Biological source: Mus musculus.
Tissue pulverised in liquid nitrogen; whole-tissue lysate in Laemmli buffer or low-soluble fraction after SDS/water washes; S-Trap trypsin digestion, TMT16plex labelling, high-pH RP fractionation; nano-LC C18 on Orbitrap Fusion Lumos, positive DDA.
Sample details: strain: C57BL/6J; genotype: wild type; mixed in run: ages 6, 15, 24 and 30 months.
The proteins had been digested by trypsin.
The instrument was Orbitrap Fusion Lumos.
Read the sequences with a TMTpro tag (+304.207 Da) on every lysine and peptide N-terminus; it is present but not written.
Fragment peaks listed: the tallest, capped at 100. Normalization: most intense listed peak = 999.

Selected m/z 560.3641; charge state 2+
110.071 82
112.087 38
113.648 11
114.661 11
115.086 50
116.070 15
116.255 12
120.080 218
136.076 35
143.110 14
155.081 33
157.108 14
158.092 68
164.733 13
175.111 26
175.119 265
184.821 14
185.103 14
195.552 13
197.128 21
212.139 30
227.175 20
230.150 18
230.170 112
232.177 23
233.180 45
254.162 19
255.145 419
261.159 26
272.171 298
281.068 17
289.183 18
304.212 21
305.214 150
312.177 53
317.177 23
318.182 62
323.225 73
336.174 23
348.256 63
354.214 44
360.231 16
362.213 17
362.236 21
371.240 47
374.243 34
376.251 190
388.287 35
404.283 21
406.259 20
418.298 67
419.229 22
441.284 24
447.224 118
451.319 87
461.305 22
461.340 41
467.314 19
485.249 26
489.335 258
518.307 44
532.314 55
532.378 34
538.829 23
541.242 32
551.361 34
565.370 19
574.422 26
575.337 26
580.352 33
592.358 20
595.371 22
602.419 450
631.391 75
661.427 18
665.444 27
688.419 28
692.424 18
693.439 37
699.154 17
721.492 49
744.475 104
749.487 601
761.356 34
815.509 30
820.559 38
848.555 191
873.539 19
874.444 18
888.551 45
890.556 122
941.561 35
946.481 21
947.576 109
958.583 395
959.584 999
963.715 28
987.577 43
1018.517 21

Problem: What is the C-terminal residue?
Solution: R (arginine).

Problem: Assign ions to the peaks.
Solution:
112.087 immonium R-17
120.080 immonium F
157.108 y1-18
158.092 y1-17
175.119 y1
197.128 int(VP)
227.175 int(LL)
254.162 y2-18
255.145 y2-17
261.159 int(LF)
272.171 y2
305.214 tag ion
348.256 a1
354.214 y3-17
371.240 y3
374.243 int(LLF)
376.251 b1
461.340 a2
489.335 b2
518.307 y4
551.361 parent-18^2
574.422 a3
602.419 b3
631.391 y5
721.492 a4
744.475 y6
749.487 b4
820.559 a5
848.555 b5

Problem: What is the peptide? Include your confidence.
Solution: ALLFVPR (secure, 99%)

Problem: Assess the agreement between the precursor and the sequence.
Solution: The error is 0.0 ppm, given a calculated m/z of 560.3641.

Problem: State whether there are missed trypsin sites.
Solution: None present.